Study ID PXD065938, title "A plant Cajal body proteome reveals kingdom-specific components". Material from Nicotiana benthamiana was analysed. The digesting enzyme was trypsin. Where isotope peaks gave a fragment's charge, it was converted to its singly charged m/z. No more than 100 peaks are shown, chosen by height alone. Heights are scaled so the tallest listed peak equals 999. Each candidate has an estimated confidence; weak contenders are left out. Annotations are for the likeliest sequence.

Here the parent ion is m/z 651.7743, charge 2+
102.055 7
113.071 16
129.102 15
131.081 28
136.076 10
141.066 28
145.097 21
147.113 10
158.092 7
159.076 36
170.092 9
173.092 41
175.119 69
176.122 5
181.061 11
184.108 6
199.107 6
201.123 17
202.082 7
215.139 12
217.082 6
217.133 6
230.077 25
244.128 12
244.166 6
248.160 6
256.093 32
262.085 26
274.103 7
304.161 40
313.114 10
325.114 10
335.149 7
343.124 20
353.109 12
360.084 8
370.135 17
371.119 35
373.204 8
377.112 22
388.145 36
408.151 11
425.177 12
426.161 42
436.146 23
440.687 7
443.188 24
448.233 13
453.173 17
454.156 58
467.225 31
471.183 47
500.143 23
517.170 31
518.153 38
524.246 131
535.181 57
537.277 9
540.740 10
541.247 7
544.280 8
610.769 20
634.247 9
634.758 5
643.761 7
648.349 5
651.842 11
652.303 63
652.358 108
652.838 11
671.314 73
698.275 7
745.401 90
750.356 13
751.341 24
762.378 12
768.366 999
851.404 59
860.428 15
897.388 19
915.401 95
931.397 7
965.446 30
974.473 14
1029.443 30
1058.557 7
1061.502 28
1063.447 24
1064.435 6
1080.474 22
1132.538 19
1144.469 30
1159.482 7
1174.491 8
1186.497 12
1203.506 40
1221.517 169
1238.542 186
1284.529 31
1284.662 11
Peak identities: y1 +R at 175.119 | y2 +E at 304.161 | y3 +Y at 467.225 | y4 +G at 524.246 | y5 +F at 671.314 | y6 +P at 768.366 | y7 +M[Oxidation] at 915.401 | y8 +N at 1029.443 | y9 +D at 1144.469 | b2 +GT at 159.076 | b3 +D at 274.103 | b4 +N at 388.145 | b5 +M[Oxidation] at 535.181 | y1-17 at 158.092 | y6-18 at 750.356 | y6-17 at 751.341 | y7-64 at 851.404 | y7-18 at 897.388 | y8-64 at 965.446 | y9-64 at 1080.474 | b2-18 at 141.066 | b3-18 at 256.093 | b4-18 at 370.135 | b4-17 at 371.119 | b5-64 at 471.183 | b5-18 at 517.170 | b5-17 at 518.153 | b10-64 at 1064.435 | a2 at 131.081 | internal-DN-28 at 202.082 | internal-TD at 217.082 | internal-DN at 230.077 | internal-NM[Oxidation] at 262.085 | internal-DNM[Oxidation] at 377.112 | E immonium at 102.055 | Y immonium at 136.076 | y1 isotope at 176.122
Call: GTDNM[Oxidation]PFGYER (very high)
Calculated mass: 1301.5347 Da | Explained intensity: 60% | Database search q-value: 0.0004 | Neutral mass: 1301.534 Da